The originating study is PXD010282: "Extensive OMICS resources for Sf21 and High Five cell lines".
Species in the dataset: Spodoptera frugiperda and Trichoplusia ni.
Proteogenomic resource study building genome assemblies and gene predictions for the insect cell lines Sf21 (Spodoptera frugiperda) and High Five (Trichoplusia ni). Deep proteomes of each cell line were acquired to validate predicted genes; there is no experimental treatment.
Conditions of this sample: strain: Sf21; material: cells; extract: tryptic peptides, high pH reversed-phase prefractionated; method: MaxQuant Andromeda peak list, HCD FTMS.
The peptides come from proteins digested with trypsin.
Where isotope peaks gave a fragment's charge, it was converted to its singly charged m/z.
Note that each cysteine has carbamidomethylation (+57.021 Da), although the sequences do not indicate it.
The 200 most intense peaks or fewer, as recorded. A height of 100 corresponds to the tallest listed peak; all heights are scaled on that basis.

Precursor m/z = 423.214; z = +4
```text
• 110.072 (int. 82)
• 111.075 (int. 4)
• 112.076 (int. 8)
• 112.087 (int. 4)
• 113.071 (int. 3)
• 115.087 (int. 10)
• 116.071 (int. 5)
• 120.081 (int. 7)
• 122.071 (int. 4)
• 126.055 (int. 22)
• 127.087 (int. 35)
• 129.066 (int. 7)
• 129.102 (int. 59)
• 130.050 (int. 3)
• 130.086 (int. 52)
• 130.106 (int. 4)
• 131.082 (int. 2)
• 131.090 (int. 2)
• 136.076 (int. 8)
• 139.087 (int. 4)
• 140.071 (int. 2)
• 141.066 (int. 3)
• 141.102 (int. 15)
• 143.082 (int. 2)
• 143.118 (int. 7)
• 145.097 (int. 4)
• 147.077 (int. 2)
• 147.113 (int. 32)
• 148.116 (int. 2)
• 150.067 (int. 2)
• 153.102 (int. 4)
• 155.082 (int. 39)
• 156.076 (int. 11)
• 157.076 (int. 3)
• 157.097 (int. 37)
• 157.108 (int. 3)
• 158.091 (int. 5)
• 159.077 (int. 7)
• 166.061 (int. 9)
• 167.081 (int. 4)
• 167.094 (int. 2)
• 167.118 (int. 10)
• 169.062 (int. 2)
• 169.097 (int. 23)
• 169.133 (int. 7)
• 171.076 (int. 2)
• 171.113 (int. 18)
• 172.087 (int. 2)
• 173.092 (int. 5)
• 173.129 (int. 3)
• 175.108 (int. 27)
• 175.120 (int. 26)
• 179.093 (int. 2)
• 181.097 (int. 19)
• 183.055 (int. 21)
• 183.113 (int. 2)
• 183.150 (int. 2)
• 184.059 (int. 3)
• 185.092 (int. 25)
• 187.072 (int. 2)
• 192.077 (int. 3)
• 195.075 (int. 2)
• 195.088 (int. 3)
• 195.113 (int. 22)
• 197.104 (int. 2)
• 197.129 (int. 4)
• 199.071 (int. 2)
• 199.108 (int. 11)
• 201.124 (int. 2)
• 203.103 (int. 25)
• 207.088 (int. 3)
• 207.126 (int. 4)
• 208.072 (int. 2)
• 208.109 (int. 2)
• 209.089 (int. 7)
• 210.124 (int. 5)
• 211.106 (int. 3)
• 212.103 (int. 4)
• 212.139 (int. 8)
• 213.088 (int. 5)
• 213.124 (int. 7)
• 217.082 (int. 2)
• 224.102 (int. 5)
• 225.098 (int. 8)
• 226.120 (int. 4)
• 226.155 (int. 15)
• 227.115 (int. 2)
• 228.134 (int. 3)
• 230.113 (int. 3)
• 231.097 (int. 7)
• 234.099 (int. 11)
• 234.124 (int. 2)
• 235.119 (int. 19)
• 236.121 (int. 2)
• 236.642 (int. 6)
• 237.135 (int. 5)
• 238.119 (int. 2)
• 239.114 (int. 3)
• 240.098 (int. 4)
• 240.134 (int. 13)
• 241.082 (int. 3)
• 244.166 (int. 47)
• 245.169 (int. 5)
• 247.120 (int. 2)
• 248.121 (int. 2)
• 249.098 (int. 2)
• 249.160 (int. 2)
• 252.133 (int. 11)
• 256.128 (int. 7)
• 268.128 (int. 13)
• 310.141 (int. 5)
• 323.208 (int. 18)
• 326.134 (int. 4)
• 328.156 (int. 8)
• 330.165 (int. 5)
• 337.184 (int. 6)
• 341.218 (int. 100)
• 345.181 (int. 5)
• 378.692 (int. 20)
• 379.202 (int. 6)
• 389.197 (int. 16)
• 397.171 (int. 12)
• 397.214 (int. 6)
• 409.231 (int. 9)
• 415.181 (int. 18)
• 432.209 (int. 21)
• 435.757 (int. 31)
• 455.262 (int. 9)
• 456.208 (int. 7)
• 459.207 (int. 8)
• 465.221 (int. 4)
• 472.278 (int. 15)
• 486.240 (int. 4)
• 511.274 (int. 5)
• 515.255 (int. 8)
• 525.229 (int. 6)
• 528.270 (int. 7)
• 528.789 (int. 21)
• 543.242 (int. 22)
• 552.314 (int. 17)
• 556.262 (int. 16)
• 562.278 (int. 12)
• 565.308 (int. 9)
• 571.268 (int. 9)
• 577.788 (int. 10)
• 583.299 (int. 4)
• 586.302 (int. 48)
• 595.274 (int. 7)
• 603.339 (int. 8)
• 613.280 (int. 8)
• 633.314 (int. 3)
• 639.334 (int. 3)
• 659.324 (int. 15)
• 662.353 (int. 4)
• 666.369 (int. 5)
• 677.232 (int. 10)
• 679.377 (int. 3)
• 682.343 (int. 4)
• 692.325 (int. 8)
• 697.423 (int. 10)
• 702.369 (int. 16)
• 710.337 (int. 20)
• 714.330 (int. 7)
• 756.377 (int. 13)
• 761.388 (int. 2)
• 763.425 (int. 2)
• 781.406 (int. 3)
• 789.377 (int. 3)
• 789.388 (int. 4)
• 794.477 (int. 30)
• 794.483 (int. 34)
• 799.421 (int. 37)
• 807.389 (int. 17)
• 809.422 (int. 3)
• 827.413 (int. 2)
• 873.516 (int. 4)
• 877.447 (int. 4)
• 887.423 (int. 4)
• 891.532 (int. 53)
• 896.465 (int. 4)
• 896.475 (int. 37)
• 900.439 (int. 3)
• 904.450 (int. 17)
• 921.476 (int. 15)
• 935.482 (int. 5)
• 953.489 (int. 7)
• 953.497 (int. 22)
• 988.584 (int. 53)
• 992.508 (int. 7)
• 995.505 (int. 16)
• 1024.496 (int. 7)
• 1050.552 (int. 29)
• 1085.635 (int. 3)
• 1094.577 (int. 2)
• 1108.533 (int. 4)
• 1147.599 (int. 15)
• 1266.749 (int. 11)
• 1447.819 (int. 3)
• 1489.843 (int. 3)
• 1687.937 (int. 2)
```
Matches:
1) SPTEQPPGPPHSHPPK (prob. 0.99)
Mods: none; Matched intensity: 37%; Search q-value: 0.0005; Neutral mass: 1688.827 Da; Order not shown by the fragments: S1-P2, T3-E4, S12-H13
Fragment matches: 110.072 is imm. H; 111.075 is imm. H isotope; 129.102 is y1-H2O; 130.086 is y1-NH3; 130.106 is y1-H2O isotope; 131.090 is y1-NH3 isotope; 147.113 is y1; 148.116 is y1 isotope; 157.097 is a2; 167.081 is b2-H2O; 171.113 is y3++; 185.092 is b2; 226.155 is y2-H2O; 244.166 is y2; 245.169 is y2 isotope; 252.133 is internal-PPG; 268.128 is b3-H2O; 323.208 is y3-H2O; 341.218 is y3; 389.197 is internal-GPPH; 397.171 is b4-H2O; 415.181 is b4; 456.208 is internal-PTEQ; 459.207 is internal-PHSH; 525.229 is b5-H2O; 543.242 is b5; 556.262 is internal-PPHSH; 565.308 is y5; 583.299 is internal-PPGPPH; 702.369 is y6; 781.406 is y7-H2O; 799.421 is y7; 896.475 is y8; 935.482 is y9-H2O; 953.497 is y9; 1050.552 is y10; 1147.599 is y11